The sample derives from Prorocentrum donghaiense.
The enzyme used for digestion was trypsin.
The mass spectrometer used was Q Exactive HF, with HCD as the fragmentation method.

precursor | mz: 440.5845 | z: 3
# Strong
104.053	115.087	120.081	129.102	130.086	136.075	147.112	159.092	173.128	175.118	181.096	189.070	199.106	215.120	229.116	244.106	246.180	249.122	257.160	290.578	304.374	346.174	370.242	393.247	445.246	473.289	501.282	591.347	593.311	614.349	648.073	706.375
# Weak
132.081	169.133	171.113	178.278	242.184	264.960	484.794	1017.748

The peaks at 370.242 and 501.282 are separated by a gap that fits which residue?
gap=131.040; residue=methionine (M); residue mass=131.040

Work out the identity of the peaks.
147.112 y1 +K | 246.180 y2 +V | 393.247 y3 +F | 591.347 y5 +PT | 706.375 y6 +D | 257.160 b3 +KAG | 370.242 b4 +I | 501.282 b5 +M | 129.102 y1-H2O | 130.086 y1-NH3 | 120.081 b3-H2O^2 | 473.289 a5 | 171.113 int GI | 181.096 int PT-H2O | 199.106 int PT | 229.116 int LD | 249.122 int TF | 346.174 int PTF | 104.053 M immonium

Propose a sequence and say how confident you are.
KAGIMLDPTFVK - 0.99

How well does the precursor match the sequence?
-0.2 ppm, based on a calculated m/z of 440.5846.

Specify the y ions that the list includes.
y1, y2, y3, y5 and y6.